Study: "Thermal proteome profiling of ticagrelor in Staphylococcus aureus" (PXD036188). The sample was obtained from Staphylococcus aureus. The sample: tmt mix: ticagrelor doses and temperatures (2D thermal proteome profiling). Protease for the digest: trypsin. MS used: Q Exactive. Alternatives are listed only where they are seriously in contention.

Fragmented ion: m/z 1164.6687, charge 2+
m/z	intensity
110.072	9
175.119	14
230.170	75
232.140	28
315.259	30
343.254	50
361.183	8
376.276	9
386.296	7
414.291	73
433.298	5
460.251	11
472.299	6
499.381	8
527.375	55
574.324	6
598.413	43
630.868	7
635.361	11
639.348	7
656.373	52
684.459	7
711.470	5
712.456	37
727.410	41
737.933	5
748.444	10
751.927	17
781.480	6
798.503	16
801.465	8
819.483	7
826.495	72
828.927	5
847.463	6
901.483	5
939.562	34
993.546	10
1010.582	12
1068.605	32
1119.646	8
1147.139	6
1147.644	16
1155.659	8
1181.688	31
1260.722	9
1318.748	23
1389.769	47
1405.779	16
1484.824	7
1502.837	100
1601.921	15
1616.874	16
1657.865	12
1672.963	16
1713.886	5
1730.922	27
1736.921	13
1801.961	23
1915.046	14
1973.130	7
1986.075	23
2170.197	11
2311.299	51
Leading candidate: [+229.1629]-IALANNPSHLEIVAPVVEGR - 0.99
Modifications: a TMT 6/10/11-plex tag on the N-terminus; Chemical formula: C101[13C]4H175N28[15N]O30; Calculated monoisotopic mass: 2327.3164 Da; Matched intensity: 79%; Cleavages seen: 18 of 19; Observed mass: 2327.323 Da
Peak annotations: 230.170 tag ion | 414.291 b2 | 826.495 b6 | 527.375 b3 | 656.373 y6 | 343.254 b1 | 1389.769 b11 | 598.413 b4 | 727.410 y7 | 712.456 b5 | 939.562 y9 | 1068.605 y10 | 1181.688 y11 | 315.259 a1 | 232.140 y2 | 1730.922 y16 | 1801.961 y17 | 1318.748 y12 | 1986.075 y19 | 751.927 b12^2 | 798.503 a6 | 1672.963 b14 | 1147.644 b9 | 1405.779 y13 | 1616.874 y15 | 1601.921 b13 | 175.119 y1 | 1915.046 y18 | 1010.582 b8 | 460.251 y4 | 993.546 y19^2 | 110.072 H immonium | 1260.722 b10 | 801.465 b13^2 | 1155.659 precursor-H2O^2 | 361.183 y3 | 1119.646 a9 | 499.381 a3 | 386.296 a2 | 684.459 a5 | 630.868 b10^2 | 639.348 y6-NH3 | 901.483 y17^2 | 1713.886 y16-NH3